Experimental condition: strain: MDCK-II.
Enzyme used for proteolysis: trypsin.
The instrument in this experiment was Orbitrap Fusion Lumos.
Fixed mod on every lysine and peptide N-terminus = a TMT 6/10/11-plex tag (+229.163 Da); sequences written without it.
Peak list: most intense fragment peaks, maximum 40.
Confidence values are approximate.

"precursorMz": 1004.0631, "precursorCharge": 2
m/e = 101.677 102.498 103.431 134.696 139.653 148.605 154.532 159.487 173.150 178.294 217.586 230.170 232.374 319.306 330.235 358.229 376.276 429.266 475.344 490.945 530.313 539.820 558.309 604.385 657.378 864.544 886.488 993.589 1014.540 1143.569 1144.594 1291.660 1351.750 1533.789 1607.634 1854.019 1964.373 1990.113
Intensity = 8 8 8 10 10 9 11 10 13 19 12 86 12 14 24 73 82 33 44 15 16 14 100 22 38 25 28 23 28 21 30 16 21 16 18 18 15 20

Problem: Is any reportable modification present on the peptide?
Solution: No, there is none to report.

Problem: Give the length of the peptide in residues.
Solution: A total of 13 residues.

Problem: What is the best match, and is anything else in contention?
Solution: QAEVTQQEFLEVK
Estimated confidence: confident

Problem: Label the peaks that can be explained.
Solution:
230.170	tag ion
330.235	a1
358.229	b1
376.276	y1
429.266	b2
475.344	y2
530.313	a3
558.309	b3
604.385	y3
657.378	b4
864.544	y5
886.488	b6
993.589	y6
1014.540	b7
1143.569	b8